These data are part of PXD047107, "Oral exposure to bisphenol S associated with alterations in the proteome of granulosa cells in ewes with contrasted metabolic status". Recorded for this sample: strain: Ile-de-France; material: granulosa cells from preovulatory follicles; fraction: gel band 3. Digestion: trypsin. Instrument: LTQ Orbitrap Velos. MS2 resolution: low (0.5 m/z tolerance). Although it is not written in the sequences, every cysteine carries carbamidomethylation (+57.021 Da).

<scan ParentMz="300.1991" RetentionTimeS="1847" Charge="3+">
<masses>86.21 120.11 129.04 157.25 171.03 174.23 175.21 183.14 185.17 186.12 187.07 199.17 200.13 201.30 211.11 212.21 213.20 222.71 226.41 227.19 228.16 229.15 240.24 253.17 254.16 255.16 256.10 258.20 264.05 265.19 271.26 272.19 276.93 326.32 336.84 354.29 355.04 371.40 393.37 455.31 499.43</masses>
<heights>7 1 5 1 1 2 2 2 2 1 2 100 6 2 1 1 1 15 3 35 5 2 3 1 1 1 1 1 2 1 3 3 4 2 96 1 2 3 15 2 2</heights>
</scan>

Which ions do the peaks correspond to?
175.21 [y1 +R], 222.71 [y3(2+) +LR], 336.84 [y5(2+) +VE], 393.37 [y6(2+) +I], 227.19 [b2 +LI], 199.17 [a2]

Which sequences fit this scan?
LIVELRR
How sure: 0.95

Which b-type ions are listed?
b2.

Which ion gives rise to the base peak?
The m/z 199.17 peak is a2, meaning the first 2 residues (LI), charge 1+, minus CO.

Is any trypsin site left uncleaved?
1 found, after R6.